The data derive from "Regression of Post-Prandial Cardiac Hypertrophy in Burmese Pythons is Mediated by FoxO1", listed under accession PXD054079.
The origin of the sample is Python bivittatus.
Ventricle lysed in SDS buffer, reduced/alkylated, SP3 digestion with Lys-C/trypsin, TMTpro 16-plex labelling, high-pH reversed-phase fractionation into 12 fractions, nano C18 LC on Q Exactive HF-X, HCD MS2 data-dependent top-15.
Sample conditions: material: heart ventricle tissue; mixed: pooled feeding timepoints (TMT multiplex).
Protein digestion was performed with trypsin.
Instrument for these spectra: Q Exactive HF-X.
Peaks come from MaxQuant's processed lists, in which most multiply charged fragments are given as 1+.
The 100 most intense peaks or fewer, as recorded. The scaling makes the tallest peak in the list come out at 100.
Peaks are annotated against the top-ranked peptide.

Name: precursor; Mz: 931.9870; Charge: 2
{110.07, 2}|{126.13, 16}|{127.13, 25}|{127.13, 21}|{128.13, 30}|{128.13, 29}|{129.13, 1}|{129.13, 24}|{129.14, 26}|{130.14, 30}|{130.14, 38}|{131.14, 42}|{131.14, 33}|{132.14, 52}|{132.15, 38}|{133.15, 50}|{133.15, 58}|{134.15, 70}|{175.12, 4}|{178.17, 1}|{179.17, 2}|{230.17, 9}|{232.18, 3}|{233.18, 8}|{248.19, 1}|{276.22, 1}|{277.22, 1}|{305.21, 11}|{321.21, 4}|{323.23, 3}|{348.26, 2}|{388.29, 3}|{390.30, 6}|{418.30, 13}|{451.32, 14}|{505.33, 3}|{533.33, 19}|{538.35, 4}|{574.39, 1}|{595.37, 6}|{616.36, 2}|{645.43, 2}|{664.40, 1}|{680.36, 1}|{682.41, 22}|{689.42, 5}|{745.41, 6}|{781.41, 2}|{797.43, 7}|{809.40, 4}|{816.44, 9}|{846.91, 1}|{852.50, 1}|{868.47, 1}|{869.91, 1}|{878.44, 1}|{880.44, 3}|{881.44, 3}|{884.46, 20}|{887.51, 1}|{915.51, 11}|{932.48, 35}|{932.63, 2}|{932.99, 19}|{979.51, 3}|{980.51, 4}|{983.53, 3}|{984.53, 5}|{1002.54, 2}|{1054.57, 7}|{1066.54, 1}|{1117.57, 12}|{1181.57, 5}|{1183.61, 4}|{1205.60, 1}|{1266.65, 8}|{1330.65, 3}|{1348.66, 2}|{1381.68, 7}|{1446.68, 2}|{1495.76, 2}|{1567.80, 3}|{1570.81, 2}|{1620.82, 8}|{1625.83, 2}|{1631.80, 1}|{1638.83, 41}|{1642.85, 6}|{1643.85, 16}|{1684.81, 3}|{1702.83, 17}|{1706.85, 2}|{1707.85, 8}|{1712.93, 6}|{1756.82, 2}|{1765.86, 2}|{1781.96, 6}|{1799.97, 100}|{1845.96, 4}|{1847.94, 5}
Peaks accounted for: 126.13 [tag reporter], 127.13 [tag reporter], 127.13 [tag reporter], 128.13 [tag reporter], 128.13 [tag reporter], 129.13 [tag reporter], 129.13 [tag reporter], 129.14 [tag reporter], 130.14 [tag reporter], 130.14 [tag reporter], 131.14 [tag reporter], 131.14 [tag reporter], 132.14 [tag reporter], 132.15 [tag reporter], 133.15 [tag reporter], 133.15 [tag reporter], 134.15 [tag reporter], 305.21 [cleaved tag], 390.30 [a1], 418.30 [b1], 451.32 [y1], 505.33 [a2], 533.33 [b2], 538.35 [y2], 595.37 [y3], 616.36 [b3-CH4SO], 664.40 [y4-H2O], 680.36 [b3], 682.41 [y4], 745.41 [b4-CH4SO], 781.41 [a4], 797.43 [y5], 809.40 [b4], 816.44 [b5-CH4SO], 880.44 [b5], 884.46 [y6], 915.51 [b6-CH4SO], 979.51 [b6], 983.53 [y7], 1002.54 [b7-CH4SO], 1054.57 [y8], 1066.54 [b7], 1117.57 [b8-CH4SO], 1181.57 [b8], 1183.61 [y9], 1266.65 [y10-CH4SO], 1330.65 [y10], 1348.66 [b11-CH4SO], 1381.68 [y11-CH4SO]
Proposed peptides: {"(tmtpro)-LDM(ox)EAVSDSGSK(tmtpro)": "confident, 99%"}
Modified residues: a TMTpro tag on the N-terminus, oxidation on M3 and a TMTpro tag on K12 | Molecular formula: C65[13C]14H133N15[15N]4O29S | Matched intensity: 69% | Protein's organism: Python bivittatus | Order not shown by the fragments: none